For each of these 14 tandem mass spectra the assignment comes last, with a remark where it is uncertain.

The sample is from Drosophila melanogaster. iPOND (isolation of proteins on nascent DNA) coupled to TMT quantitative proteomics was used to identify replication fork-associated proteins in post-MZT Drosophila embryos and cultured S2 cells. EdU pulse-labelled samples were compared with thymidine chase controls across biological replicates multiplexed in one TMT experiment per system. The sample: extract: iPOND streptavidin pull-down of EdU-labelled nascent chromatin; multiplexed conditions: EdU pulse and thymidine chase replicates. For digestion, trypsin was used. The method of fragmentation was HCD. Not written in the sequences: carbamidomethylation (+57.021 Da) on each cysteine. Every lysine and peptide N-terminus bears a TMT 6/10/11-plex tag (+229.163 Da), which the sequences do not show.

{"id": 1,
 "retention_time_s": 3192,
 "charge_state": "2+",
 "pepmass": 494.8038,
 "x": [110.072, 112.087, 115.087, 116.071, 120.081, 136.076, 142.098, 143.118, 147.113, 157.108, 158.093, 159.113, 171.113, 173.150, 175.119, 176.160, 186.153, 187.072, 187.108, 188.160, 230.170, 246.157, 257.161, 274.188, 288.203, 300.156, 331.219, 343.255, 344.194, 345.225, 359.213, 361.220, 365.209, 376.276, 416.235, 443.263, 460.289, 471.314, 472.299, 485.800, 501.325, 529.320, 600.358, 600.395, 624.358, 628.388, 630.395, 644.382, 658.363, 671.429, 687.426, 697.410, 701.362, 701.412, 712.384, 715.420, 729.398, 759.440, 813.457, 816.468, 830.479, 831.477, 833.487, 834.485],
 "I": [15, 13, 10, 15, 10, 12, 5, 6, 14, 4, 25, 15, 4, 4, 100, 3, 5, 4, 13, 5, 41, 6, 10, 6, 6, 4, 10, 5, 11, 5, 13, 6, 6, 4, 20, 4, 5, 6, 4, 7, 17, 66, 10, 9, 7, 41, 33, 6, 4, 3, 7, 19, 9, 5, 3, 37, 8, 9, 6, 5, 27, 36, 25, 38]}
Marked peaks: y1 = 175.119, y2 = 274.188, y3 = 361.220, y4 = 460.289, y6 = 630.395, b1 = 359.213, b2 = 416.235, b3 = 529.320, b4 = 628.388, b5 = 715.420, y1-H2O = 157.108, y1-NH3 = 158.093, y2-NH3 = 257.161, y3-NH3 = 344.194, y4-NH3 = 443.263, b5-H2O = 697.410, a1 = 331.219, a3 = 501.325, a4 = 600.395, a5 = 687.426, p-H2O(2+) = 485.800, internal-GL-CO = 143.118, internal-VS-CO = 159.113, internal-GL = 171.113, internal-VS = 187.108, imm. R-NH3 = 112.087, whole tag = 230.170
Shortlist: {"EGLVSVR": "strong"}
Modified residues: only the fixed ones
Chemical formula: C40[13C]4H78N11[15N]O13
Precursor mass error: +1.5 ppm
Source protein: Staphylococcal nuclease domain-containing protein 1 (Tudor-SN, Q9W0S7)
Protein's organism: Drosophila melanogaster

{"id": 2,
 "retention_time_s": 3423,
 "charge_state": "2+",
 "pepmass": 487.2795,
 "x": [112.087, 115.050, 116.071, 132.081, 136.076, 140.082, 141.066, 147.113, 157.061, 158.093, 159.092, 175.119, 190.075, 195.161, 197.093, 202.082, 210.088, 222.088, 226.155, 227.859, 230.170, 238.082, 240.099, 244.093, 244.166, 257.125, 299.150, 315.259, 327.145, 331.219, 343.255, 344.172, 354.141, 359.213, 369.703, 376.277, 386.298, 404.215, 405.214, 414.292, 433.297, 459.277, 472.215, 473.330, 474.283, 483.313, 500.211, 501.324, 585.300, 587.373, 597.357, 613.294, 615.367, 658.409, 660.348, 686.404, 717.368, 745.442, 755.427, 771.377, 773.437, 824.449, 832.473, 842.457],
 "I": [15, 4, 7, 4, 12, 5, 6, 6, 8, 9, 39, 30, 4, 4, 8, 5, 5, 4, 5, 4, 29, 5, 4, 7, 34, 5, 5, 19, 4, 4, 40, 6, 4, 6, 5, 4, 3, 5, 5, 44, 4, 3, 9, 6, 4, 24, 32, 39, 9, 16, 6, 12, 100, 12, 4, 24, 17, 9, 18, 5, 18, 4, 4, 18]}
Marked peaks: -
Shortlist: unknown

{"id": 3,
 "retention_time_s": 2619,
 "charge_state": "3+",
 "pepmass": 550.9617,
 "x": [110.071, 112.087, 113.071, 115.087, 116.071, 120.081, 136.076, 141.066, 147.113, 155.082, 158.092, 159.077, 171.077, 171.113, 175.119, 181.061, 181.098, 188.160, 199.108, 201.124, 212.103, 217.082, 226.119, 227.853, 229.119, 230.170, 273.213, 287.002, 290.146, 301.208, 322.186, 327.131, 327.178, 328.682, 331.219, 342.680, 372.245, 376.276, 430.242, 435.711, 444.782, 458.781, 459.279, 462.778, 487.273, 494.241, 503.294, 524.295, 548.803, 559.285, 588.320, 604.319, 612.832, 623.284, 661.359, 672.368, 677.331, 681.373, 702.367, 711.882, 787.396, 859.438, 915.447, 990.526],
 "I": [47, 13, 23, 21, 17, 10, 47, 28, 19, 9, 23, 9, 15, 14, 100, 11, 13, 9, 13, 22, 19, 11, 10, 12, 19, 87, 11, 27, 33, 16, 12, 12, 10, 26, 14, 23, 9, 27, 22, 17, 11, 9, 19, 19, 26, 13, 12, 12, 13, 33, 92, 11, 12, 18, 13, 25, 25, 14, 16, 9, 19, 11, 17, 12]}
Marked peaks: y1 = 175.119, y2 = 290.146, b4(2+) = 458.781, b9(2+) = 681.373, y1-NH3 = 158.092, b9-H2O(2+) = 672.368, imm. R-NH3 = 112.087, whole tag = 230.170
Shortlist: {"DDKVVSGSDDR": "very weak"}

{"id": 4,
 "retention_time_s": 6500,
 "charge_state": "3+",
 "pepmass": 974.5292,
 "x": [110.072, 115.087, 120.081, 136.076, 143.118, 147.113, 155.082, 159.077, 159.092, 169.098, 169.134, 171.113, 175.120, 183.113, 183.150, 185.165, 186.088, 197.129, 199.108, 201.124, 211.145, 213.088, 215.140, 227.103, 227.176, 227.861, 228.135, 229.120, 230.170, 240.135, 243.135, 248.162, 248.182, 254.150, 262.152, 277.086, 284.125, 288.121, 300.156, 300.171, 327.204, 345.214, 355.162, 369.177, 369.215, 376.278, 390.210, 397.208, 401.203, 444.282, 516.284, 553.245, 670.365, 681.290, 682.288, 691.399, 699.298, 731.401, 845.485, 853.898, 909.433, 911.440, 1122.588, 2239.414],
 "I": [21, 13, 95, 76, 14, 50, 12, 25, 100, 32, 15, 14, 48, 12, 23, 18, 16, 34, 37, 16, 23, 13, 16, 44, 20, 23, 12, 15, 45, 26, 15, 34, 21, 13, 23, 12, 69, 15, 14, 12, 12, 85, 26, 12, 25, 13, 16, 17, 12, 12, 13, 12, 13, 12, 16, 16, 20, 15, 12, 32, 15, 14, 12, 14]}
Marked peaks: -
Shortlist: unidentified

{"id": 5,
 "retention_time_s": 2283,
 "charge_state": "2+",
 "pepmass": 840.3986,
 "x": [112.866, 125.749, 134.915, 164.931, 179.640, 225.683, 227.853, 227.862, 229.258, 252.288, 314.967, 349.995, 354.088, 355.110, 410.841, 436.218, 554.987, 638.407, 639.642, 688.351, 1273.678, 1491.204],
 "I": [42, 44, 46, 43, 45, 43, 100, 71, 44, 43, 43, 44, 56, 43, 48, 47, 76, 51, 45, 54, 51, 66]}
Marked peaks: -
Shortlist: no peptide assigned

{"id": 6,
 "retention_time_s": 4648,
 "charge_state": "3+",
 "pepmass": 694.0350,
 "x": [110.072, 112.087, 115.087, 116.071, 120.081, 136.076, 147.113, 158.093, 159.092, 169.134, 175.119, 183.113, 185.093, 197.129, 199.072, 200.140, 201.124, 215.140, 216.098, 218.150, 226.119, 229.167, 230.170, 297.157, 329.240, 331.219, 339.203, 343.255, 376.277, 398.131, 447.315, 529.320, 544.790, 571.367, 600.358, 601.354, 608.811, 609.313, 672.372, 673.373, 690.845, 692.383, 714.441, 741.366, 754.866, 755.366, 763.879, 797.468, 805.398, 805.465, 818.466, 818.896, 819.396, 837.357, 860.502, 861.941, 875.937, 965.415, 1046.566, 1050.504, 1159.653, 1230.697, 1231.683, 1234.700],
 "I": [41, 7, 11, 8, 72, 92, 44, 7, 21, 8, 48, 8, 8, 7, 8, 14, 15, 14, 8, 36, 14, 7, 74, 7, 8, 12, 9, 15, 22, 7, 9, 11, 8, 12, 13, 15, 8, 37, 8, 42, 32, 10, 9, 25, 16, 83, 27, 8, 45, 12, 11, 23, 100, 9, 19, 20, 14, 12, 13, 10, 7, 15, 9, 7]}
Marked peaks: -
Shortlist: none found

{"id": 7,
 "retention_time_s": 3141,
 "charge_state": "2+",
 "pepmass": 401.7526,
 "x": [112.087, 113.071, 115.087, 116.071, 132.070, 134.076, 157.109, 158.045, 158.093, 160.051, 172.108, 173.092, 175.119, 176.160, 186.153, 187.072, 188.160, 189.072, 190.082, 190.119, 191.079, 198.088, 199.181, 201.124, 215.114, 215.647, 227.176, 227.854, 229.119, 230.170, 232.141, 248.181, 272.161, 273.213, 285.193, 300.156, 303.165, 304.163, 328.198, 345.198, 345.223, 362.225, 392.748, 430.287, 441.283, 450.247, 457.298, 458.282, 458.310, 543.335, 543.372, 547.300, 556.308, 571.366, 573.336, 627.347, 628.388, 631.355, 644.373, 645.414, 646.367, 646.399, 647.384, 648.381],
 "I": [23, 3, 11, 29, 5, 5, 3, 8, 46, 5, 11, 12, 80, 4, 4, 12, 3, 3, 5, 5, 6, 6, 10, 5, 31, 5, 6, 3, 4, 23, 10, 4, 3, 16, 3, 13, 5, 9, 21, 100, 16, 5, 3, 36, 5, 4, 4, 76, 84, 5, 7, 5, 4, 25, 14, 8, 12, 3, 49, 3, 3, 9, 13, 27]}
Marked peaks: -
Shortlist: not identified

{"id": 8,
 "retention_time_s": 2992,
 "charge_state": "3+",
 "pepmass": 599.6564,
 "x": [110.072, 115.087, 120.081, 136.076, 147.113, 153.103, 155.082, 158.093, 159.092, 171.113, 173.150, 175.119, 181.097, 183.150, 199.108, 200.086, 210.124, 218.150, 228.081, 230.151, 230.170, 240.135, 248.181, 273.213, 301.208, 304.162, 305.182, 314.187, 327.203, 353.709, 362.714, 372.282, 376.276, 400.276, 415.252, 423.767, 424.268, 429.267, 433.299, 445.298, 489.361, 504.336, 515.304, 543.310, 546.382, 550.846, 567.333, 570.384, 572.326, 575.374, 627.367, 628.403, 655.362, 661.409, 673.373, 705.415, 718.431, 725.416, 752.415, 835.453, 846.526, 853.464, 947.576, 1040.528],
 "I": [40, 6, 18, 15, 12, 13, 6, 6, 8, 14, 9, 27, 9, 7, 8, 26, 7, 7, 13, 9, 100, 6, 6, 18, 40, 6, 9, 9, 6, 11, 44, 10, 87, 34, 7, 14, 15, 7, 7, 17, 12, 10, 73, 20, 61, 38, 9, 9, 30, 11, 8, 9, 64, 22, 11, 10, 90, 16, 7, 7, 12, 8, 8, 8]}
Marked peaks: -
Shortlist: no confident match

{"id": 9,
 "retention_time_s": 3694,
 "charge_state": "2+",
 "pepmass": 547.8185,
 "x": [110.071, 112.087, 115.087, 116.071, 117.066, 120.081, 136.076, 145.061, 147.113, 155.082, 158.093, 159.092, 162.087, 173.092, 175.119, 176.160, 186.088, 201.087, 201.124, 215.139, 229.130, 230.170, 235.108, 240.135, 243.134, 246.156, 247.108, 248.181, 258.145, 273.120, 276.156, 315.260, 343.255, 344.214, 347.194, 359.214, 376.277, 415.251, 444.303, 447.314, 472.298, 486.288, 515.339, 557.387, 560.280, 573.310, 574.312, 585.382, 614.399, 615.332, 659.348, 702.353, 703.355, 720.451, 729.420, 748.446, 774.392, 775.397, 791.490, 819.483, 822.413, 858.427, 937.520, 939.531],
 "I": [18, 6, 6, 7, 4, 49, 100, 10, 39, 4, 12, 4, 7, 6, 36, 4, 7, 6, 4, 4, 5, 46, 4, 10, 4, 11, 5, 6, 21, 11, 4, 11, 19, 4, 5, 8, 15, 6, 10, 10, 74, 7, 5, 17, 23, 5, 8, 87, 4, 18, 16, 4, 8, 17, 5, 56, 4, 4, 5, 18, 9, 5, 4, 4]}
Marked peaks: -
Shortlist: no confident match

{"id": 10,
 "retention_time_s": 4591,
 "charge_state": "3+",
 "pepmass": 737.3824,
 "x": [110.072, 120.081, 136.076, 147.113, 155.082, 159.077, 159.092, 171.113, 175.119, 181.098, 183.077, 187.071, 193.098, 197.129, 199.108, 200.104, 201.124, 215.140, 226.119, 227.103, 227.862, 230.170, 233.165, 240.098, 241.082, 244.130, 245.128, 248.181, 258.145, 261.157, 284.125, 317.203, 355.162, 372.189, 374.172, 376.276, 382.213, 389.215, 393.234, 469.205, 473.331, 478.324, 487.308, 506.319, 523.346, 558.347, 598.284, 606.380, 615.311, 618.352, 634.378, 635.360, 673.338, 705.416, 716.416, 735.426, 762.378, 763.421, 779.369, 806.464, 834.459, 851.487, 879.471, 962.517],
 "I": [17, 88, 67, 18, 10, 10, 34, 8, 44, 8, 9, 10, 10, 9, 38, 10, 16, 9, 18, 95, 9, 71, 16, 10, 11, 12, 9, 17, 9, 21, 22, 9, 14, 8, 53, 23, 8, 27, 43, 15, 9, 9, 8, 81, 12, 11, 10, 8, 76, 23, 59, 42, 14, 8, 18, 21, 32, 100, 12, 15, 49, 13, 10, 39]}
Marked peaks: -
Shortlist: unknown

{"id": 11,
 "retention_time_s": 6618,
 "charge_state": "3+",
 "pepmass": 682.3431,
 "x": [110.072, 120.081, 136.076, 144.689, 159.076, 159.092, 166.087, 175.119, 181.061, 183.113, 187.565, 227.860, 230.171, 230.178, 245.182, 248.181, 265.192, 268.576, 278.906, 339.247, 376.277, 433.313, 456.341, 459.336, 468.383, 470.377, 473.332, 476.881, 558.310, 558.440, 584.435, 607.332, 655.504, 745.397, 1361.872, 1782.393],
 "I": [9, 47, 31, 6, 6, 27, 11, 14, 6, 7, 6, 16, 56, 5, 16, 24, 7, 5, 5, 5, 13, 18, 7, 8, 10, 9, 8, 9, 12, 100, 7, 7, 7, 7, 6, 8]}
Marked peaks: -
Shortlist: no reliable match

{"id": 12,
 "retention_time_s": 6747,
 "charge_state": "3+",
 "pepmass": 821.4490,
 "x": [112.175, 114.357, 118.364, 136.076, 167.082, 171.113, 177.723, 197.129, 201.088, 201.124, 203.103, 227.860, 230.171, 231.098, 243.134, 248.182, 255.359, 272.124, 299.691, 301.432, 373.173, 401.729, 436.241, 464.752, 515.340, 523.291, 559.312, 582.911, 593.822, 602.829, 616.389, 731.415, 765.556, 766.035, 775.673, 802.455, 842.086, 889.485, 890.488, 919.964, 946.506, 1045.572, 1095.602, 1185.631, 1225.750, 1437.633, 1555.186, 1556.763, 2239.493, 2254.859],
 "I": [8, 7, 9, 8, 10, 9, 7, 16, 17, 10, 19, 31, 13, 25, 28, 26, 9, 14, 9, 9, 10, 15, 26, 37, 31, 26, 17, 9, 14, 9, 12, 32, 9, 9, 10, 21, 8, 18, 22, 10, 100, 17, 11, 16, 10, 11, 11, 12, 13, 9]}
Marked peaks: -
Shortlist: no peptide assigned

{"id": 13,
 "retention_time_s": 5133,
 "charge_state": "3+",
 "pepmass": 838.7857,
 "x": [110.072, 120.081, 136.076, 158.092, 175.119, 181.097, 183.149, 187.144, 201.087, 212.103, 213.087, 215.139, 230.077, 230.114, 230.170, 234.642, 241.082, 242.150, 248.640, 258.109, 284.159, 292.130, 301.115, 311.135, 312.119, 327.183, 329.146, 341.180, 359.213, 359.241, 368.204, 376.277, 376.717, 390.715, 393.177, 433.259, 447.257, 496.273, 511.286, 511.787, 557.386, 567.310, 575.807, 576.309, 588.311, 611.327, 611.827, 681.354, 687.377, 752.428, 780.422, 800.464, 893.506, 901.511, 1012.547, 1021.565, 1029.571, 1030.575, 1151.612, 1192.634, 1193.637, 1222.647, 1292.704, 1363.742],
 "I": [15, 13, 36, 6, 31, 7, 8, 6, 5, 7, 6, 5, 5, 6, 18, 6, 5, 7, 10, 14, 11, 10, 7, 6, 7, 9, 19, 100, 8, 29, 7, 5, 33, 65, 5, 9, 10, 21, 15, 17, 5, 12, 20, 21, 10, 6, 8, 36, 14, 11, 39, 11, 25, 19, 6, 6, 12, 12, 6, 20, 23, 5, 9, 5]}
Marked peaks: -
Shortlist: unknown

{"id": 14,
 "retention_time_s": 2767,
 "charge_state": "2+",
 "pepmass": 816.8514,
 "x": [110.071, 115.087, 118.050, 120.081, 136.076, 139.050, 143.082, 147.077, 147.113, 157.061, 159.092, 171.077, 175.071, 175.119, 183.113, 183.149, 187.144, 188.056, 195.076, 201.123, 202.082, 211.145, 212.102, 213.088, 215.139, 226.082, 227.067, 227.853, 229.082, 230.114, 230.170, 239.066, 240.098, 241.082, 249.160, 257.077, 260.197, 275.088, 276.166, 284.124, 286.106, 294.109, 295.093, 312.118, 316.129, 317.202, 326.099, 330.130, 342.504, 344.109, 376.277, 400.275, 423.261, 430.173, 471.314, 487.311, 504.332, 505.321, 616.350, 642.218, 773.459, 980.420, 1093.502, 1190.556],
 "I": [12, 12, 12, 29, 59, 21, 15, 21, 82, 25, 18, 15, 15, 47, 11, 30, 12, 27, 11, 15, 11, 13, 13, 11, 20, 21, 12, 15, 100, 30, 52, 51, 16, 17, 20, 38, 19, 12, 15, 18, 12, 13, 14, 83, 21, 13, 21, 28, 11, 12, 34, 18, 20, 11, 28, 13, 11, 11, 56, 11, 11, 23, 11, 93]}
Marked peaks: -
Shortlist: unassigned